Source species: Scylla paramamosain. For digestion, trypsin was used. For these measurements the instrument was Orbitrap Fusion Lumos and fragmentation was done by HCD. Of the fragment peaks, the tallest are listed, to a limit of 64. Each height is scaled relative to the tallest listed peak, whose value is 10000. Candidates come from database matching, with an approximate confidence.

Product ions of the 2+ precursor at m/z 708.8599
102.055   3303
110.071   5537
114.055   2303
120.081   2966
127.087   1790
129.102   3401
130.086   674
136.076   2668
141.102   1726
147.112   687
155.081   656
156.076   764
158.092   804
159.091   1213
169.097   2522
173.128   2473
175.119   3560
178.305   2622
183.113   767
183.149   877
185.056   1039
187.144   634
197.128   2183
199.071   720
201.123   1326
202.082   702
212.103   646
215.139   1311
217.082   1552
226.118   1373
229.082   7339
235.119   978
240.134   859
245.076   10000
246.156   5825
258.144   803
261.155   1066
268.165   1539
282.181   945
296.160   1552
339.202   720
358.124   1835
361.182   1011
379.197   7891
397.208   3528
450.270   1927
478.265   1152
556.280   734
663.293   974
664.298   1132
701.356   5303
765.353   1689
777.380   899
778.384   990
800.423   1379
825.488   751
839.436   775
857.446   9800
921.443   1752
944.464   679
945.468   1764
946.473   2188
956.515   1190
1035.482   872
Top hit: [-17.0265]-QALTVGVGTVM[+15.9949]DAR, 99%
Formula: C59H101N17O21S
Theoretical neutral mass: 1415.7079 Da
Mass error: -1.8 ppm
Matched intensity: 37%
Cleavages seen: 7 of 13
Source protein: Glucosamine-6-phosphate isomerase (O3P69_013389, A0AAW0TZY7)
Position in protein: 248-261
Species: Scylla paramamosain
Residues the ladder does not order: Q1-L3, G6-V7, G8-M11
Peak labels: y9-CH4SO+ (857.446) | b4-H2O+ (379.197) | y2+ (246.156) | y7-CH4SO+ (701.356) | y1+ (175.119) | b4+ (397.208) | y9+ (921.443) | y7+ (765.353) | b3+ (296.160) | a3+ (268.165) | y8-CH4SO+ (800.423) | y10-CH4SO+ (956.515) | b5-H2O+ (478.265) | y3+ (361.182) | int TVG-H2O (240.134) | y1-NH3+ (158.092) | int TVG (258.144) | a2+ (155.081)